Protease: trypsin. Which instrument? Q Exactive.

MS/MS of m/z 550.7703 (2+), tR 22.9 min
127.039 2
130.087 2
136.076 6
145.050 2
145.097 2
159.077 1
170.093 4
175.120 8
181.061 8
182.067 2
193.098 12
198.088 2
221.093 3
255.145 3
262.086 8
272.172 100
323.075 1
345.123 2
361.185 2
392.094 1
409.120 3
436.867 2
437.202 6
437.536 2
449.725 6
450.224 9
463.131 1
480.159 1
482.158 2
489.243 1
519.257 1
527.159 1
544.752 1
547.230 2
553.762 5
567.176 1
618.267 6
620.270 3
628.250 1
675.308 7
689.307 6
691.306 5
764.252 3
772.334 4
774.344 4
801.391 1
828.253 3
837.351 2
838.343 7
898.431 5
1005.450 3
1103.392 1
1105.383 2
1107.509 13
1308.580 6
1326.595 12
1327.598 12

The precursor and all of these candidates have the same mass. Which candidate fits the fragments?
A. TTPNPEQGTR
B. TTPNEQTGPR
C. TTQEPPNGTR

Choice B, TTPNEQTGPR. A count of matched b and y ions gives 4 for A, 6 for B and 3 for C.

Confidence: near certain
Annotation:
272.172  y2
175.120  y1
449.725  y8++
898.431  y8
772.334  b7
255.145  y2-NH3
801.391  y7
159.077  int. TG
Likely also present: NM[+15.9949]M[+15.9949]AAC[+57.0215]DPR [z=2] - b2 262.086, b3 409.120, b4 480.159, y4 547.230, y5 618.267, y6 689.307